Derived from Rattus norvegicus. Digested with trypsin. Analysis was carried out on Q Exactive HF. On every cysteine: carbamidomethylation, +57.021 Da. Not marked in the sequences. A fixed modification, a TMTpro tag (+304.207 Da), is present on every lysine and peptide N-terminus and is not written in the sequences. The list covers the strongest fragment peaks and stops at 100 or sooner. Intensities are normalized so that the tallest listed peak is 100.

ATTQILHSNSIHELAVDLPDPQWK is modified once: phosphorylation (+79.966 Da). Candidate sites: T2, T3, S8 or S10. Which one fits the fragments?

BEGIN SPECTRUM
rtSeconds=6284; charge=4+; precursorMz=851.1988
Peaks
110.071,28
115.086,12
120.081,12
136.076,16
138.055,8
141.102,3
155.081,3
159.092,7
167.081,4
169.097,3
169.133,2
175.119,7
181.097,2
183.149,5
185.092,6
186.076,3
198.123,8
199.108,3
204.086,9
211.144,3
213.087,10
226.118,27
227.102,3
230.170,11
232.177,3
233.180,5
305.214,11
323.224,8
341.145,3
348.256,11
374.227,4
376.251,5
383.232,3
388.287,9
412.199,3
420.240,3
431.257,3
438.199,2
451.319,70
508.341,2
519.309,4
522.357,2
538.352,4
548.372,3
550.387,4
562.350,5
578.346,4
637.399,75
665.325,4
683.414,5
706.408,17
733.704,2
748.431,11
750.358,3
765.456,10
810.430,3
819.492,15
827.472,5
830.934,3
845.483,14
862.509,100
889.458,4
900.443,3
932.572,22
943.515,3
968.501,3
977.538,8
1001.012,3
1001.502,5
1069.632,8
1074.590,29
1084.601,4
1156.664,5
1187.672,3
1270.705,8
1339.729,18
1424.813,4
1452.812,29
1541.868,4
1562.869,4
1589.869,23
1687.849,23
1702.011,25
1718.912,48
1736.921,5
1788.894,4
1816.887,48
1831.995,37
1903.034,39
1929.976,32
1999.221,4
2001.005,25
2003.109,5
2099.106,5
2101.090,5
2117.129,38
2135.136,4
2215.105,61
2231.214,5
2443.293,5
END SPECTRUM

The observation of b(8)+ at 1156.664 and b(9)+ at 1270.705 is consistent with S10 and inconsistent with S8. Localization to S10 is in line with b(4)+ at 706.408, b(5)+ at 819.492 and b(6)+ at 932.572; localization to T3 is not. Evidence: b(4)+ at 706.408, b(5)+ at 819.492 and b(6)+ at 932.572. Fits S10. Does not fit T2. The modification resides on S10; written in full, ATTQILHSNS[Phospho]IHELAVDLPDPQWK.

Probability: 99%
Assigned peaks:
y(4)+ 862.509
y(2)+ 637.399
y(1)+ 451.319
b(17)+ 2215.105
b(13)+ 1816.887
b(13)-H3PO4+ 1718.912
b(15)-H3PO4+ 1903.034
b(17)-H3PO4+ 2117.129
b(14)-H3PO4+ 1831.995
b(14)+ 1929.976
y(6)+ 1074.590
b(11)-H3PO4+ 1452.812
imm H 110.071
internal PQ 226.118
b(15)+ 2001.005
b(12)+ 1687.849
b(12)-H3PO4+ 1589.869
b(6)+ 932.572
b(10)-H3PO4+ 1339.729
b(4)+ 706.408
b(5)+ 819.492
y(4)-NH3+ 845.483
y(3)-NH3+ 748.431
cleaved tag 305.214
a(1)+ 348.256
y(3)+ 765.456
internal PD 213.087
y(5)+ 977.538
internal PQ-CO 198.123
b(7)+ 1069.632
b(9)+ 1270.705
imm W 159.092
internal PD-CO 185.092
internal LP-CO 183.149
b(1)+ 376.251
b(8)+ 1156.664
a(13)+ 1788.894
b(3)+ 578.346
b(15)++ 1001.012
internal DPQ 341.145
y(7)+ 1187.672
y(3)++ 383.232
b(13)-NH3++ 900.443
internal PQW 412.199
internal LP 211.144
internal PDPQ 438.199